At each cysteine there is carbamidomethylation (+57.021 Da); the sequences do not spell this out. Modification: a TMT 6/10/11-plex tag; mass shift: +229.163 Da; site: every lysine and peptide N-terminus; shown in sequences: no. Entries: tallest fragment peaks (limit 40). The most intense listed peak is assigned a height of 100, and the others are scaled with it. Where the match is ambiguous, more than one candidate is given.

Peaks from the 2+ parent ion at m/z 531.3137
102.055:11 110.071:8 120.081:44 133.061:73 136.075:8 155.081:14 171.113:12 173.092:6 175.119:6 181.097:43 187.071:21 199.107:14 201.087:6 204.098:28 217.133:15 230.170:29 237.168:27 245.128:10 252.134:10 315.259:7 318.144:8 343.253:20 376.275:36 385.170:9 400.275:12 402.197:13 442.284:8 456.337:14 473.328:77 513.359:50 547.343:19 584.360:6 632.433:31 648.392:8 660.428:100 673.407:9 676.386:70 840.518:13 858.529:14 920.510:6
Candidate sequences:
- LLGFPTAN (confidence 99%)
Mods: only the fixed ones; Chemical formula: C47[13C]4H81N10[15N]O13; Theoretical neutral mass: 1060.6120 Da; Share of listed intensity explained: 63%; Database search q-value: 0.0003; Protein's organism: Oceanidesulfovibrio marinus; Measured neutral mass: 1060.613 Da; Cleavage: one end was not made by the enzyme
Matched peaks:
imm. F	120.081
y1+	133.061
TA-H2O internal	155.081
LG internal	171.113
TA internal	173.092
PT-H2O internal	181.097
y2-NH3+	187.071
PT internal	199.107
y2+	204.098
FP-CO internal	217.133
tag ion	230.170
FP internal	245.128
a1+	315.259
b1+	343.253
y4-NH3+	385.170
y4+	402.197
b2+	456.337
b3+	513.359
a4+	632.433
b4+	660.428
b6-H2O+	840.518
b6+	858.529

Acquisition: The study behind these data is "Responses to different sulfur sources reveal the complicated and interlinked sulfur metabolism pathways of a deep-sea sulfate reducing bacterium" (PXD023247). Sampled organism(s): Oceanidesulfovibrio marinus. The enzyme used for digestion was trypsin. MS/MS on Q Exactive Plus, fragmentation by HCD.